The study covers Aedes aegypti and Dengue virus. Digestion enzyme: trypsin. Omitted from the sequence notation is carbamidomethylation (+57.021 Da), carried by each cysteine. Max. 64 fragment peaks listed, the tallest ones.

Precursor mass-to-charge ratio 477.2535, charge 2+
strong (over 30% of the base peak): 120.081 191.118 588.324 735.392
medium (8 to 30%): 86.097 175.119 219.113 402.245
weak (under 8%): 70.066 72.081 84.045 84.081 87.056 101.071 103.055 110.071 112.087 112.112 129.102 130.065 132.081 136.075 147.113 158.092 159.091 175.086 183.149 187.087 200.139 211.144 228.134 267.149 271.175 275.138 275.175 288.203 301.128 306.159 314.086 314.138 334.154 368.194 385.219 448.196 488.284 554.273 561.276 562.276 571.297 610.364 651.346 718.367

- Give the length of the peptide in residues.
  It contains 7 residues.

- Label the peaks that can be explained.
  175.12 [y1] | 288.20 [y2] | 402.25 [y3] | 588.32 [y4] | 735.39 [y5] | 219.11 [b2] | 158.09 [y1-NH3] | 271.18 [y2-NH3] | 385.22 [y3-NH3] | 571.30 [y4-NH3] | 718.37 [y5-NH3] | 191.12 [a2] | 200.14 [internal NL-CO] | 228.13 [internal NL] | 301.13 [internal WN] | 306.16 [internal FW-CO] | 334.15 [internal FW] | 448.20 [internal FWN] | 86.10 [imm. L/I] | 87.06 [imm. N] | 112.09 [imm. R-NH3] | 120.08 [imm. F] | 159.09 [imm. W]

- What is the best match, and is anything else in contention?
  1) AFFWNLR (prob. 0.99)

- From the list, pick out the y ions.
  y1, y2, y3, y4 and y5.

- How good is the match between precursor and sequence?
  The deviation from the calculated m/z of 477.2532 is +0.6 ppm.